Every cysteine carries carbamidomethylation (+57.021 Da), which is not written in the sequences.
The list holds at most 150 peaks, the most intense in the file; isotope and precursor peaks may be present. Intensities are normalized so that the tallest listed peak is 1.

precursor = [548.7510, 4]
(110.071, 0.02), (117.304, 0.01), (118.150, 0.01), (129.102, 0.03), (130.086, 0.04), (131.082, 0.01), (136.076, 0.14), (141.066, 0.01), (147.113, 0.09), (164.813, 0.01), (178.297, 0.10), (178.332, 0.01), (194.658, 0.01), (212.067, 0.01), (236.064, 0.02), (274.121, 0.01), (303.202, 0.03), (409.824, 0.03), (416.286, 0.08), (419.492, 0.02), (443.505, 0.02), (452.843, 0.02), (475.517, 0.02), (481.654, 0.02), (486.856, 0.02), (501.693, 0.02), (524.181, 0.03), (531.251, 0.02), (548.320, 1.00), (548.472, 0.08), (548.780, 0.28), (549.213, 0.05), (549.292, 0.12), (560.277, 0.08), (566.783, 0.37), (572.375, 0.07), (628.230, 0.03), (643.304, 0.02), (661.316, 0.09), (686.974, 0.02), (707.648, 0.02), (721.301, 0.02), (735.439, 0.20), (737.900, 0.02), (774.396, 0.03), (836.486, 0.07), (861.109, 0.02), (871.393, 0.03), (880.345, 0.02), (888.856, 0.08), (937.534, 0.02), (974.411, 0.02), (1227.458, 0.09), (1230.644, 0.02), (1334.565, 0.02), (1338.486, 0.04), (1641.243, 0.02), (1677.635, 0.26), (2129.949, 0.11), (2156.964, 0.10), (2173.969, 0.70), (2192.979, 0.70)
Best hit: ADIDYNTSEAHTTYGVIGVK and a calcium ion in place of two protons (+37.947 Da), position not fixed by the fragments (confidence 40%)
Neutral mass: 2190.975 Da
Interpreted peaks:
y1	147.113
y3	303.202
y4	416.286
y6	572.375
y7	735.439
y8	836.486
y9	937.534
y19^3	707.648
b11^2	628.230
b15	1677.635
b16^2	888.856
y1-H2O	129.102
y1-NH3	130.086
b12-H2O	1338.486
b16-NH3^2	880.345
imm(H)	110.071
imm(Y)	136.076

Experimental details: Digestion was done with trypsin. The data come from Orbitrap Fusion Lumos. Fragment peaks have been charge-reduced to 1+ wherever their charge could be determined.